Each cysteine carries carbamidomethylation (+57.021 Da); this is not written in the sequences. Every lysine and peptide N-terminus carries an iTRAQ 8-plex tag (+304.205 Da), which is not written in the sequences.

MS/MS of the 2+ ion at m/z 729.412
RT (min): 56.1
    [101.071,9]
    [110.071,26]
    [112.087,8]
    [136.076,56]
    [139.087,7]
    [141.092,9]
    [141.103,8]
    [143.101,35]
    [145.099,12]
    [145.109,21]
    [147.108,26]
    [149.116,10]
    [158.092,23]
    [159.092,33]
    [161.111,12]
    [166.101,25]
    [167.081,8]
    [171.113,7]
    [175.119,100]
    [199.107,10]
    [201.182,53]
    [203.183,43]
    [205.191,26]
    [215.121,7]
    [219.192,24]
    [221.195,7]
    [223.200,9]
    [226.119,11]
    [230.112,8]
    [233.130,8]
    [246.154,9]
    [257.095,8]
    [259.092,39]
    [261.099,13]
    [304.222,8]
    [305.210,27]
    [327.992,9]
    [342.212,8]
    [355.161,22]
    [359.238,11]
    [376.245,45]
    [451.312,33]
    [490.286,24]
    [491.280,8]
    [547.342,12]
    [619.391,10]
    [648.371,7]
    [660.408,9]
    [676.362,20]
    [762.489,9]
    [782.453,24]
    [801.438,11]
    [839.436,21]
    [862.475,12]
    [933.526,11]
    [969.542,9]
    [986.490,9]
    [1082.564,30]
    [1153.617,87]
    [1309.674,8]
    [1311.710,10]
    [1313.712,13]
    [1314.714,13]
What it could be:
  ANWYFLLAR (0.99)
Mods: only the fixed ones
Calculated monoisotopic mass: 1456.8134 Da
Matched intensity: 38%
Backbone bonds with an ion: 8 of 8
Measured neutral mass: 1456.809 Da
Ion assignments: y1 = 175.119, y2 = 246.154, y3 = 359.238, y5 = 619.391, y6 = 782.453, y8 = 1082.564, b1 = 376.245, b2 = 490.286, b3 = 676.362, b4 = 839.436, b5 = 986.490, y1-NH3 = 158.092, y3-NH3 = 342.212, a3 = 648.371, Imm-R-NH3 = 112.087, Imm-Y = 136.076, Imm-W = 159.092, cleaved tag = 305.210

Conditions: The digestion used trypsin. The measurements were made on Q Exactive.